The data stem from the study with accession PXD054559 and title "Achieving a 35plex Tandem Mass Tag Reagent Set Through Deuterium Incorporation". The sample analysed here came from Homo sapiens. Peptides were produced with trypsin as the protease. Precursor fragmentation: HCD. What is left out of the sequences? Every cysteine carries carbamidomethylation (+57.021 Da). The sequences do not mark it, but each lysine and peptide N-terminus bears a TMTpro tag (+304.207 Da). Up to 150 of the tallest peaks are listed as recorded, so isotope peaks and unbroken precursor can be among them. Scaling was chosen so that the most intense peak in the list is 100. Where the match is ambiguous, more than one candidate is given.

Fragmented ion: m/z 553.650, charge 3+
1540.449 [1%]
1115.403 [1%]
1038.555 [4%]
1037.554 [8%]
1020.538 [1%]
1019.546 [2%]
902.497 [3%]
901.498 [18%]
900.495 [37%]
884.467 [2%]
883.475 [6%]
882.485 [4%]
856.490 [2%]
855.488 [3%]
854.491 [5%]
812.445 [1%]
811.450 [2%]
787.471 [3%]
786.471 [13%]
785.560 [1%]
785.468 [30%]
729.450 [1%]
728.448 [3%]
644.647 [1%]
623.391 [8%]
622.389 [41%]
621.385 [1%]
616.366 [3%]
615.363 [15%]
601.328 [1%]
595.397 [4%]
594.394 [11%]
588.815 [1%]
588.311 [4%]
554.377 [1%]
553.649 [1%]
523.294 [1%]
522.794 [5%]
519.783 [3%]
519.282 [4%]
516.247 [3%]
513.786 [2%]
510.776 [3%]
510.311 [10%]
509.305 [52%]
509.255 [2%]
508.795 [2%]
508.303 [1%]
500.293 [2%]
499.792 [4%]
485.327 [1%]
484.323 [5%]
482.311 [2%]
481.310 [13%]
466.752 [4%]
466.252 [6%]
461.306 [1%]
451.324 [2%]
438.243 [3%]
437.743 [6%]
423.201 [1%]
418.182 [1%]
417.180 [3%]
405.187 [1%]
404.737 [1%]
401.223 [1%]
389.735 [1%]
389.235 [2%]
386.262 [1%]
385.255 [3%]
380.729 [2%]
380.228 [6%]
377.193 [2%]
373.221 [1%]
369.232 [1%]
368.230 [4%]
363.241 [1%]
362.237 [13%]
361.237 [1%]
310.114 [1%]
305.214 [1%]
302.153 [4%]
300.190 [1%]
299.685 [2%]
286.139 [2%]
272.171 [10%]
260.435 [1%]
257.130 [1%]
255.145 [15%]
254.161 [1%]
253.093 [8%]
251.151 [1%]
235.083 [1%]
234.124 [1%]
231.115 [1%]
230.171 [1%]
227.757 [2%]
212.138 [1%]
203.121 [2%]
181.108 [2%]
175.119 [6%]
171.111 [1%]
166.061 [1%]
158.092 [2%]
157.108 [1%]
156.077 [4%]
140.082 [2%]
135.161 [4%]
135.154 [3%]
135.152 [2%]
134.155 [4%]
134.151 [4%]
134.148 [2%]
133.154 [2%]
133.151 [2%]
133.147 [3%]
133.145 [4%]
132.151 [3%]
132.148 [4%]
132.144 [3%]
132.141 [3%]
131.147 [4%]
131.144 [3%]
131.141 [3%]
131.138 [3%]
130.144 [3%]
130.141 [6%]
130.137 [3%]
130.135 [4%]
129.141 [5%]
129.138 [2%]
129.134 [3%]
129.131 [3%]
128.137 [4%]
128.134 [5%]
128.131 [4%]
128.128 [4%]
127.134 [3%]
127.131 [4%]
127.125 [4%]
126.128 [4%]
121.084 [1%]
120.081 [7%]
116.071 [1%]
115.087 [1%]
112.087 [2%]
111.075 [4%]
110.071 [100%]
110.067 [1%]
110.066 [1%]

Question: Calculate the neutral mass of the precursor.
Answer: Neutral mass = 3 × (m/z − 1.00728) = 1657.928 Da.

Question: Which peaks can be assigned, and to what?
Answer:
175.119,y1
272.171,y2
385.255,y3
484.323,y4
615.363,y5
728.448,y6
785.468,y7
900.495,y8
1037.554,y9
519.282,y9^2
362.237,b1
509.305,b2
622.389,b3
380.228,b4^2
437.743,b5^2
466.252,b6^2
522.794,b7^2
588.311,b8^2
157.108,y1-H2O
158.092,y1-NH3
254.161,y2-H2O
255.145,y2-NH3
368.230,y3-NH3
883.475,y8-NH3
513.786,b7-H2O^2
481.310,a2
594.394,a3
553.649,parent^3
171.111,internal GI
203.121,internal MV-CO
231.115,internal MV
251.151,internal IH
253.093,internal HN(+0.98)
286.139,internal N(+0.98)GI
302.153,internal GIM
310.114,internal HN(+0.98)G
401.223,internal GIMV
417.180,internal N(+0.98)GIM
423.201,internal IHN(+0.98)G
110.071,imm(H)
112.087,imm(R-NH3)
120.081,imm(F)
305.214,whole tag
126.128,reporter ion
127.125,reporter ion
127.131,reporter ion
127.134,reporter ion
128.128,reporter ion
128.131,reporter ion
128.134,reporter ion
128.137,reporter ion
129.131,reporter ion
129.134,reporter ion
129.138,reporter ion
129.141,reporter ion
130.135,reporter ion
130.137,reporter ion
130.141,reporter ion
130.144,reporter ion
131.138,reporter ion
131.141,reporter ion
131.144,reporter ion
131.147,reporter ion
132.141,reporter ion
132.144,reporter ion
132.148,reporter ion
132.151,reporter ion
133.145,reporter ion
133.147,reporter ion
133.151,reporter ion
133.154,reporter ion
134.148,reporter ion
134.151,reporter ion
134.155,reporter ion
135.152,reporter ion
135.154,reporter ion
135.161,reporter ion
111.075,imm(H) 13C
121.084,imm(F) 13C
363.241,b1 13C
369.232,y3-NH3 13C
380.729,b4^2 13C
386.262,y3 13C
418.182,internal N(+0.98)GIM 13C
438.243,b5^2 13C
466.752,b6^2 13C
482.311,a2 13C
485.327,y4 13C
510.311,b2 13C
519.783,y9^2 13C
523.294,b7^2 13C
588.815,b8^2 13C
595.397,a3 13C
616.366,y5 13C
623.391,b3 13C
729.450,y6 13C
786.471,y7 13C
787.471,y7 13C2
901.498,y8 13C
902.497,y8 13C2
1038.555,y9 13C

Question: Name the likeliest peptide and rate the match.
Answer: GFIHN(+0.98)GIMVLPR - secure

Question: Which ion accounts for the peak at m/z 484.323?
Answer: Assignment for m/z 484.323: y4, i.e. the last 4 residues (VLPR), charge 1+.